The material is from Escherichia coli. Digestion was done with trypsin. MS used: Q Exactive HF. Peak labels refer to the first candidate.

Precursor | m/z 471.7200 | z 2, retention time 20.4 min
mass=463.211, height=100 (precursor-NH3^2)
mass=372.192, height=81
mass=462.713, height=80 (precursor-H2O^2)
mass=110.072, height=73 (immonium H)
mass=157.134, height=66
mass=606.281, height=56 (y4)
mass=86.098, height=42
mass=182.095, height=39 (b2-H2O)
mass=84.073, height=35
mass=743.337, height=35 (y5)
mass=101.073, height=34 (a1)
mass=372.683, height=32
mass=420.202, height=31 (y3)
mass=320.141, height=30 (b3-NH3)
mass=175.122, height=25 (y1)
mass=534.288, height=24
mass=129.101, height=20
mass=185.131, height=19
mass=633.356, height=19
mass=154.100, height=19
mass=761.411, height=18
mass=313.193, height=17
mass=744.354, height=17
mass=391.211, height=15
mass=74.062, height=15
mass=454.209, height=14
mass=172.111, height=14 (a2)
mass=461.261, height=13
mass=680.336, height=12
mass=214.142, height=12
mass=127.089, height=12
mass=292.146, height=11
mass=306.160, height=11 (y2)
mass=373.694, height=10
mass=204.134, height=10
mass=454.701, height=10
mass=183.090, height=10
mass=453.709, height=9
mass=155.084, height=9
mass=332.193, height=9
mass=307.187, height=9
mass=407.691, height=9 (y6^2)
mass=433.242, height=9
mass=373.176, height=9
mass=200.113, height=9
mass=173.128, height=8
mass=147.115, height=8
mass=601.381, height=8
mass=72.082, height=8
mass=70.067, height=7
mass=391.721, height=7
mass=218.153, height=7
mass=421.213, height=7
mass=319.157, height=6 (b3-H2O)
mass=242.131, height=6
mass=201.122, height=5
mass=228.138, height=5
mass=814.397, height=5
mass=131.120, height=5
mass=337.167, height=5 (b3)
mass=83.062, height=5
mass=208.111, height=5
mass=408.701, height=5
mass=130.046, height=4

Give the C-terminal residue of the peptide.
Arginine (R)

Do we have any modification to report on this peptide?
None.

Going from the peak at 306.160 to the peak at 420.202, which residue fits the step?
Observed 114.042, residue mass 114.043, matched to asparagine (N).

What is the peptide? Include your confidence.
1) QAHWNMR, probability 0.99